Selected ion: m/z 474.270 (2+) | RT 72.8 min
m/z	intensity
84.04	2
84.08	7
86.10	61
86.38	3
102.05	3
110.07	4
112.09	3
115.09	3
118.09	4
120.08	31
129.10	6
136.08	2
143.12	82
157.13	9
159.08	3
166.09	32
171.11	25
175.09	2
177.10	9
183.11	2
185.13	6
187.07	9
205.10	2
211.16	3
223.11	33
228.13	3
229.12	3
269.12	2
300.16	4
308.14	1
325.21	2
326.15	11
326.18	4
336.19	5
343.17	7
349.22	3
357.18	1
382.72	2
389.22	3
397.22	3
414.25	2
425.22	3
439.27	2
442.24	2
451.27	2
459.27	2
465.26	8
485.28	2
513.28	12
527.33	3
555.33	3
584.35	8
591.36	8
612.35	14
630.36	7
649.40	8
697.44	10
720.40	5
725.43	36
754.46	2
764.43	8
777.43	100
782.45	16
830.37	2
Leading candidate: GLGERVLGF
Est. probability: 99%
Alternatives: none found
Mods: none; Theoretical neutral mass: 946.5236 Da; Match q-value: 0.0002; Neutral mass: 946.525 Da; Order not shown by the fragments: G1-L2
What each peak is: 84.04 immonium E-H2O | 86.10 immonium L/I | 102.05 immonium E | 112.09 immonium R-NH3 | 120.08 immonium F | 143.12 a2 | 159.08 internal-GE-CO | 166.09 y1 | 171.11 b2 | 187.07 internal-GE | 205.10 y2-H2O | 223.11 y2 | 228.13 b3 | 336.19 y3 | 343.17 internal-GER | 357.18 b4 | 389.22 y7^2+ | 442.24 internal-GERV | 465.26 precursor-H2O^2+ | 485.28 a5 | 513.28 b5 | 584.35 a6 | 591.36 y5 | 612.35 b6 | 697.44 a7 | 720.40 y6 | 725.43 b7 | 754.46 a8 | 777.43 y7 | 782.45 b8
Likely also present: ALDPIIHGL, charge 2, m/z 474.78; its peaks: 185.13 b2 | 300.16 b3 | 326.18 y3 | 439.27 y4 | 649.40 y6 | 764.43 y7

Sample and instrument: Taxonomy: Homo sapiens. Conditions of this sample: run type: fraction series; strain: SK-N-MC expressing HLA-A*02:01; material: cells; health: Ewing sarcoma; treatment: interferon gamma; dose: 100 IU/mL; time: 24 h; extract: HLA class I peptides (bb7.2 immunoprecipitation); fraction: 6. Protease treatment was omitted before the peptides were measured. Data were collected with HCD fragmentation on Orbitrap Fusion.